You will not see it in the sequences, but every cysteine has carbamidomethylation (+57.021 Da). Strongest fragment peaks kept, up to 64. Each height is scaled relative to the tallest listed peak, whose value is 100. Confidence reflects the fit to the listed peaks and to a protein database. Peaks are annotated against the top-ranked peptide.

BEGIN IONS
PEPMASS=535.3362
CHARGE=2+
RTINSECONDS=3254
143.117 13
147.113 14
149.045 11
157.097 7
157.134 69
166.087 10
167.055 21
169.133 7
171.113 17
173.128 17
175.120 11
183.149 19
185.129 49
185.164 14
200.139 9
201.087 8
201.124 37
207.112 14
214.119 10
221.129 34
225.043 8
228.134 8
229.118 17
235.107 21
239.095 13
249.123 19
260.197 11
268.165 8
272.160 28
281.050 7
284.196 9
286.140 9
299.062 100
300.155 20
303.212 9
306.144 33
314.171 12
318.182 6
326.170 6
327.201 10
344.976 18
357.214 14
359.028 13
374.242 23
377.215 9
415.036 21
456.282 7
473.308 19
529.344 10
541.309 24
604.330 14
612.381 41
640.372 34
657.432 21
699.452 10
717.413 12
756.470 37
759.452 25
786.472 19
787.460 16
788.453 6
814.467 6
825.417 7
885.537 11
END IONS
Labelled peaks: {"147.113": "y1", "260.197": "y2", "374.242": "y3", "473.308": "y4", "657.432": "y6", "786.472": "y7", "885.537": "y8", "185.129": "b2", "284.196": "b3", "357.214": "y3-NH3", "456.282": "y4-NH3", "157.134": "a2", "300.155": "int VEA", "314.171": "int EAI", "327.201": "int IVN"}
Interpretation: ALVEAIVNLK
Match confidence: 0.99
Close rivals: none close
Modifications: none; Theoretical neutral mass: 1068.6543 Da; Mass error: +3.3 ppm; Intensity explained: 27%; Cleavages seen: 7 of 9; From protein: Uncharacterized protein (MMYC01_201829, A0A175WDJ7); Species: Madurella mycetomatis; Neutral mass: 1068.658 Da; Order not fixed by the main ion series: A1-L2, A5-I6

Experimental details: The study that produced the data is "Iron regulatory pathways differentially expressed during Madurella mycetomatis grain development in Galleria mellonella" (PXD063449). This sample is of Madurella mycetomatis origin. Experimental condition: strain: MM55; material: mycelia; treatment: iron limitation; time: 7 days; medium: iron-deplete yeast nitrogen base with glucose and glutamine, pH 6.5; extract: SDS lysate, FASP tryptic digest. The sample was digested using trypsin. The fragmentation method was HCD, and the measurements were made on Q Exactive.